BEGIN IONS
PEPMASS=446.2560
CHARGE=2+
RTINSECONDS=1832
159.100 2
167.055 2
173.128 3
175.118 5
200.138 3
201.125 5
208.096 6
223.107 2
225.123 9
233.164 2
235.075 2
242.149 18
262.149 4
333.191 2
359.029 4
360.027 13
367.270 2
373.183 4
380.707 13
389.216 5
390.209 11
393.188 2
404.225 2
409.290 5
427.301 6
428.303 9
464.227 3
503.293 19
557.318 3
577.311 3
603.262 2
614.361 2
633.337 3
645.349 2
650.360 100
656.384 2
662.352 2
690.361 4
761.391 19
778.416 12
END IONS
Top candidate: LQFLQSR (0.99)
Modifications: none; Elemental formula: C40H66N12O11; Calculated mass: 890.4974 Da; Intensity explained: 70%; Bond coverage: 6 of 6; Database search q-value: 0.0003; Measured neutral mass: 890.497 Da; Order taken from the database: none
Fragment annotation: 175.118: y1; 225.123: b2-NH3; 242.149: b2; 262.149: y2; 373.183: y3-NH3; 380.707: y6-H2O++; 389.216: b3; 390.209: y3; 503.293: y4; 633.337: y5-NH3; 650.360: y5; 761.391: y6-NH3; 778.416: y6

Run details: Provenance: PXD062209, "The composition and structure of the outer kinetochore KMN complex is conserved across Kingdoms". The specimen is from Arabidopsis thaliana. Arabidopsis cell cultures expressing GSrhino-tagged baits; GSrhino affinity pull-down, on-bead tryptic digestion; LC-MS/MS on Q Exactive; NSAF-based filtering against a control AP-MS dataset. Conditions of this sample: material: cell suspension culture; extract: GSrhino affinity purification, on-bead digest. The peptides result from digestion with trypsin. The instrument in this experiment was Q Exactive.